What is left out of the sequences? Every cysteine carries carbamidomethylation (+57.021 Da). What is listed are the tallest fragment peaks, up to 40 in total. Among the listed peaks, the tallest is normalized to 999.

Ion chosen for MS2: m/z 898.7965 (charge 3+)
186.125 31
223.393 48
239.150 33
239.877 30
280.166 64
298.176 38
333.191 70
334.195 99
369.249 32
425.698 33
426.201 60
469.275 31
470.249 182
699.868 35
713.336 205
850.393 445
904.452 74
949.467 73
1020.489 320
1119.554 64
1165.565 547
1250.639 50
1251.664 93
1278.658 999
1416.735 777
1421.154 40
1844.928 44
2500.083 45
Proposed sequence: VRELYQDGFGIPSLVAVHQDHTGR
Conf.: 0.90
PTMs: none; Chemical formula: C119H184N36O36; Monoisotopic mass: 2693.3674 Da; Mass error: +0.1 ppm; Precursor neutral mass: 2693.368 Da; Order taken from the database: V1-D7, G8-G10, P12-L14, Q19-D20, T22-R24
Matched peaks: [(1278.66, "b11"), (1416.74, "y13"), (1165.57, "b10"), (850.39, "y7"), (1020.49, "y9"), (713.34, "y6"), (470.25, "y4"), (904.45, "b7"), (949.47, "y8"), (333.19, "y3"), (280.17, "internal IPS-H2O"), (1119.55, "y10"), (298.18, "internal IPS"), (699.87, "y13-H2O²⁺"), (239.15, "b2-NH3"), (425.70, "y7²⁺")]

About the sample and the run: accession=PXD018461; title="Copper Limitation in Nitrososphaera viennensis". Sample species: Nitrososphaera viennensis EN76. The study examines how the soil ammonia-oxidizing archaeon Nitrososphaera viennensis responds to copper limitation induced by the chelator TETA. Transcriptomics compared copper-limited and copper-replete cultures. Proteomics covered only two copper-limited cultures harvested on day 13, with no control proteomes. Enzyme: trypsin. These spectra were measured on Q Exactive Plus. Where isotope peaks gave a fragment's charge, it was converted to its singly charged m/z.